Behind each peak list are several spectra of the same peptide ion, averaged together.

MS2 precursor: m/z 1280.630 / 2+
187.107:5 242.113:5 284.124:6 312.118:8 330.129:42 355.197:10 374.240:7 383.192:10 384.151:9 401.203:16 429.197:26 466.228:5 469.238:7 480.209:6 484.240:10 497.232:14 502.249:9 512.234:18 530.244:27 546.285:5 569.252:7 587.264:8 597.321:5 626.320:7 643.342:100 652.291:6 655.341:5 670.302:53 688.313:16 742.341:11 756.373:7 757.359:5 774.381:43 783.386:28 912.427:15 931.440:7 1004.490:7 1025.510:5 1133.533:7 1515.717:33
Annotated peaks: y3 374.240; y5 546.285; y6 643.342; y7 774.381; y9 1004.490; y10 1133.533; y14 1515.717; y6-NH3 626.320; y7-H2O 756.373; y7-NH3 757.359; internal-PEG 284.124; internal-PEGV 383.192; internal-PGDN 384.151; internal-GTIE 401.203; internal-PGDNI 497.232; internal-PEGVE 512.234
Top candidate: T[Methyl]TDVTGTIELPEGVEMVMPGDNIK [good, 90%]
Modifications: methylation on T1
Molecular formula: C109H182N26O40S2
Theoretical neutral mass: 2559.2448 Da
Cleavages seen: 7 of 23

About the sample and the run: Sample: Escherichia coli. How were the ions fragmented? By HCD.